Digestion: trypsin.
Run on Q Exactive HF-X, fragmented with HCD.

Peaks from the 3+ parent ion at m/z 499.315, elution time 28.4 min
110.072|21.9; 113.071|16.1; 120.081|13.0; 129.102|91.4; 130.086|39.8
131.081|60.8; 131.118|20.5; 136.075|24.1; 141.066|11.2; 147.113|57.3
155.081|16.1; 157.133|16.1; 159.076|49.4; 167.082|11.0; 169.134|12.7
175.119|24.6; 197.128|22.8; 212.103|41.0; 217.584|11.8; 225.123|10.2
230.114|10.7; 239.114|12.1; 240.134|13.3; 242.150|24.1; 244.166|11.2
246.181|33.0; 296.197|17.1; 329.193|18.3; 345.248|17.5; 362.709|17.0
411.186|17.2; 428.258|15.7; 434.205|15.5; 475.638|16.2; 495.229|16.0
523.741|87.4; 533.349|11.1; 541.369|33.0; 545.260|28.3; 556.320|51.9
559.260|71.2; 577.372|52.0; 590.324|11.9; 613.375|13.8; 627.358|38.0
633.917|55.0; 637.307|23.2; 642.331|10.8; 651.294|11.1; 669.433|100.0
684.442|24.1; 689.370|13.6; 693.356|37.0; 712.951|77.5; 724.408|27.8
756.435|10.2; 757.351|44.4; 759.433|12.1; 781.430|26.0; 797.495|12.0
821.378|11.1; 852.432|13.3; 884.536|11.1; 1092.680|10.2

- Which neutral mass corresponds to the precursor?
  It comes to 1494.923 Da, via (m/z − 1.00728) × 3.

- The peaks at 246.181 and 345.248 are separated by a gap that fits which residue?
  Subtraction gives 99.067, which matches the residue mass of valine (V) (99.068).

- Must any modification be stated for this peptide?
  The answer is no.

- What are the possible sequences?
  ASAILRSQKPVVVK (99%)

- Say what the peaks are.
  [(129.102, "y(1)-H2O"), (130.086, "y(1)-NH3"), (131.081, "a(2)"), (141.066, "b(2)-H2O"), (147.113, "y(1)"), (159.076, "b(2)"), (212.103, "b(3)-H2O"), (230.114, "b(3)"), (246.181, "y(2)"), (296.197, "int PVV"), (345.248, "y(3)"), (475.638, "y(13)+++"), (541.369, "y(5)"), (577.372, "y(10)++"), (633.917, "y(11)++"), (669.433, "y(12)++"), (712.951, "y(13)++")]